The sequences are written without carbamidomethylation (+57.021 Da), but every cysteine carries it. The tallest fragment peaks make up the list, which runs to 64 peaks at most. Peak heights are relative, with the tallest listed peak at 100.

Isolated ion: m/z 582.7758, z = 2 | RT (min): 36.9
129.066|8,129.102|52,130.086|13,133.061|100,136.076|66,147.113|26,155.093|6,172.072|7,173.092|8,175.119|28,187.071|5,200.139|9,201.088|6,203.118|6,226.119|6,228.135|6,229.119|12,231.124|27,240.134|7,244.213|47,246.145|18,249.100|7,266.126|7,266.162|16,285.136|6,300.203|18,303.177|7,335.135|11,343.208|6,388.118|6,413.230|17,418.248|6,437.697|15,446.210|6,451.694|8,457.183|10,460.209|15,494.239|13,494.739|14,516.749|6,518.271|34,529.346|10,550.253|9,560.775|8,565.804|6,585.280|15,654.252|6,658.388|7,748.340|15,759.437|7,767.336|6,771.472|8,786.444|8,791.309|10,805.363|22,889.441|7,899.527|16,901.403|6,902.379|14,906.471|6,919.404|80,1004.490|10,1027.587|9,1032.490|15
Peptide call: KHFGDYGNLN
Conf.: confident, 99%
Other candidates: none found
PTMs: none | Formula: C52H73N15O16 | Matched intensity: 48% | Measured neutral mass: 1163.537 Da | Order not shown by the fragments: K1-H2, G4-D5
Fragment ions:
  133.061 y1
  136.076 imm. Y
  172.072 int GN
  228.135 y2-H2O
  229.119 y2-NH3
  246.145 y2
  266.162 b2
  285.136 int HF
  335.135 int YGN
  413.230 b3
  451.694 b8-NH3^2
  457.183 int HFGD
  460.209 b8^2
  516.749 b9^2
  585.280 b5
  748.340 b6
  805.363 b7
  901.403 b8-H2O
  902.379 b8-NH3
  919.404 b8
  1004.490 a9
  1032.490 b9

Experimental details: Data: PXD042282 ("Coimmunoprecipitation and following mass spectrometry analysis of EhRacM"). The sample material stems from Entamoeba histolytica HM-1:IMSS. Sample conditions: strain: HM-1:IMSS; material: trophozoites; genotype: HA-EhRacM overexpression; treatment: DSP crosslinking; medium: BIS medium; extract: anti-HA co-immunoprecipitation eluate. The proteins had been digested by trypsin. What were the spectra measured on? Orbitrap Fusion Lumos.